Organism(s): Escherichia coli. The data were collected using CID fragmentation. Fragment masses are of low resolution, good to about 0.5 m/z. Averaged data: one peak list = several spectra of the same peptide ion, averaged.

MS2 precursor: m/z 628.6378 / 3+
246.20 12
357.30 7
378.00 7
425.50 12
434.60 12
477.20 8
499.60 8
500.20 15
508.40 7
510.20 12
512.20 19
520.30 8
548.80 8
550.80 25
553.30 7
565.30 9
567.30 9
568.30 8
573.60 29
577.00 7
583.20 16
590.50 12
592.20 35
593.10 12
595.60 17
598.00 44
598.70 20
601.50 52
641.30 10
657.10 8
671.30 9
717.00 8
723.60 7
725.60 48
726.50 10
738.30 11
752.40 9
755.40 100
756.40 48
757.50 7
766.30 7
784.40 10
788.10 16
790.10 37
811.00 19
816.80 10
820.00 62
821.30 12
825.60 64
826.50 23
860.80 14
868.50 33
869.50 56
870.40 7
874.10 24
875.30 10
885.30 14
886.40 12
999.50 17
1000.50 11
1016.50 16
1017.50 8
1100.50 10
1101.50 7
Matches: {"M[+15.9949]SAEHVLTMLNEHEVK": "very strong"}
Explained intensity: 50%
Protein: Glutamine synthetase (glnA, P0A9C5)
Protein positions: 1-16
Taxon: Escherichia coli
Residues whose order the peaks leave open: M1-S2, H13-E14, V15-K16
Labelled peaks:
mz,ion
246.20,y2
357.30,y3-H2O
512.20,y4
550.80,y9^2 or y14^3
565.30,b10^2
641.30,y5
657.10,y11^2
671.30,b6
725.60,y12^2
755.40,y6
756.40,y6 13C
766.30,b7-H2O
784.40,b7
790.10,y13^2
811.00,b14-H2O^2
820.00,b14^2
825.60,y14^2
868.50,y7
885.30,b8
999.50,y8
1000.50,y8 13C
1016.50,b9
1017.50,b9 13C
1100.50,y9
1101.50,y9 13C